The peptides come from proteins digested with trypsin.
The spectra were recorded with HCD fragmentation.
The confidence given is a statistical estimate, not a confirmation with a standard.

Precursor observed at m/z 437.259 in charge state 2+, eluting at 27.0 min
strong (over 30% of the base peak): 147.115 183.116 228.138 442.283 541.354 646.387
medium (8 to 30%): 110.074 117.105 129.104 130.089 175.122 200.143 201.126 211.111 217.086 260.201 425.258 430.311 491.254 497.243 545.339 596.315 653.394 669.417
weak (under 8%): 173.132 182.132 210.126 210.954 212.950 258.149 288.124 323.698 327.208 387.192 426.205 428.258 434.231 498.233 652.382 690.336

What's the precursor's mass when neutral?
Subtract 1.00728 from the m/z and multiply the result by 2: 872.503 Da.

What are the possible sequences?
QVTN[+0.9840]AVLK 99%

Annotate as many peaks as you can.
147.115 [y1]; 260.201 [y2]; 430.311 [y4]; 545.339 [y5]; 646.387 [y6]; 323.698 [y6²⁺]; 228.138 [b2]; 129.104 [y1-H2O]; 130.089 [y1-NH3]; 210.126 [b2-H2O]; 211.111 [b2-NH3]; 426.205 [b4-H2O]; 497.243 [b5-H2O]; 498.233 [b5-NH3]; 596.315 [b6-H2O]; 200.143 [a2]; 428.258 [parent-H2O²⁺]; 173.132 [VT-CO internal]; 183.116 [VT-H2O internal]; 201.126 [VT internal]; 217.086 [TN[+0.9840] internal]; 288.124 [TN[+0.9840]A internal]; 387.192 [VTN[+0.9840]A internal]

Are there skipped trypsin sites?
No.

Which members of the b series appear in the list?
b2.

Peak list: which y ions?
y1, y2, y4, y5 and y6.